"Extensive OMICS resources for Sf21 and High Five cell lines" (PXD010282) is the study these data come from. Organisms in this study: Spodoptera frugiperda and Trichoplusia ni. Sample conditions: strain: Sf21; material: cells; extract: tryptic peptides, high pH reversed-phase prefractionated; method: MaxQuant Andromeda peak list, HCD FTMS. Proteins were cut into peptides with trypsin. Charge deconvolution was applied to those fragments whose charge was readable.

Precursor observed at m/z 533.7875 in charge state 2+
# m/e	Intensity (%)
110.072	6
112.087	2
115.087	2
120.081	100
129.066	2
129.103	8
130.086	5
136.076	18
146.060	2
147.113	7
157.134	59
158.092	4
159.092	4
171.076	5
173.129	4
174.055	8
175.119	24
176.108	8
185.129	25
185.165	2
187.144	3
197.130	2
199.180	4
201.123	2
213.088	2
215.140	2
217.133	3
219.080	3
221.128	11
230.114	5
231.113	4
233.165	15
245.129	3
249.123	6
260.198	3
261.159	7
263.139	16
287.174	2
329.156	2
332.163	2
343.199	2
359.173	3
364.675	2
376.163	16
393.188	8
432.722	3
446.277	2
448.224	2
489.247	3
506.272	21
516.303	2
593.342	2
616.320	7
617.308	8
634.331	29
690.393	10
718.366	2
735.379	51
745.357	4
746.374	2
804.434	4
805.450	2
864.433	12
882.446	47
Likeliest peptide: ALFTQLW(diox)R 90%
Elemental formula: C50H75N13O13
Calculated mass: 1065.5607 Da
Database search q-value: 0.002
Neutral mass: 1065.560 Da
Marked peaks: 175.119 -> y1, 393.188 -> y2, 506.272 -> y3, 634.331 -> y4, 735.379 -> y5, 882.446 -> y6, 185.129 -> b2, 158.092 -> y1-NH3, 376.163 -> y2-NH3, 489.247 -> y3-NH3, 616.320 -> y4-H2O, 617.308 -> y4-NH3, 864.433 -> y6-H2O, 432.722 -> y6-H2O++, 157.134 -> a2, 221.128 -> FT-CO internal, 230.114 -> TQ internal, 231.113 -> FT-H2O internal, 233.165 -> LF-CO internal, 249.123 -> FT internal, 261.159 -> LF internal, 332.163 -> LW(diox) internal, 343.199 -> TQL internal, 112.087 -> imm R-NH3, 120.081 -> imm F, 159.092 -> imm W